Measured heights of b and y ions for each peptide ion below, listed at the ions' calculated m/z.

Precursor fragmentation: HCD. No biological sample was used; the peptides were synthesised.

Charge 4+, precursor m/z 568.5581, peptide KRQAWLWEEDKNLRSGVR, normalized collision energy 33
    175.119(300) = y1
    285.203(40) = b2
    310.526(10) = y8+++
    331.209(20) = y3
    335.693(210) = b5++
    344.217(10) = y6++
    348.868(20) = y9+++
    392.235(230) = b6++
    401.238(50) = y7++
    413.262(20) = b3
    418.241(60) = y4
    434.897(30) = y11+++
    465.286(589) = y8++
    484.299(90) = b4
    485.275(80) = b7++
    496.923(140) = y12+++
    522.799(260) = y9++
    534.618(40) = y13+++
    549.796(60) = b8++
    587.320(599) = y10++
    651.842(979) = y11++
    670.378(240) = b5
    671.831(20) = b10++
    735.878(60) = b11++
    744.881(999) = y12++
    783.462(230) = b6
    801.423(180) = y13++
    894.463(10) = y14++
    969.542(20) = b7

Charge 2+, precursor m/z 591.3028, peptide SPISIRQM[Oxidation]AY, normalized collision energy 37
    182.081(466) = y1
    185.092(816) = b2
    253.118(83) = y2
    298.176(216) = b3
    385.208(100) = b4
    391.730(67) = b7++
    465.247(33) = b8++
    499.260(17) = y8++
    547.787(33) = y9++
    654.393(83) = b6
    684.313(166) = y5
    782.452(83) = b7
    797.397(166) = y6
    884.429(999) = y7
    929.487(33) = b8
    997.514(383) = y8

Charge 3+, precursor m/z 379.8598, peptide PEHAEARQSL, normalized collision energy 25
    110.071(240) = Imm-H
    132.102(290) = y1
    182.584(110) = b3++
    218.103(100) = b4++
    219.134(130) = y2
    227.103(80) = b2
    282.624(330) = b5++
    364.162(400) = b3
    396.193(130) = b7++
    435.199(100) = b4
    460.223(310) = b8++
    503.294(110) = y4
    503.739(999) = b9++
    520.760(170) = y9++
    564.241(90) = b5
    574.331(490) = y5
    703.373(270) = y6
    774.410(140) = y7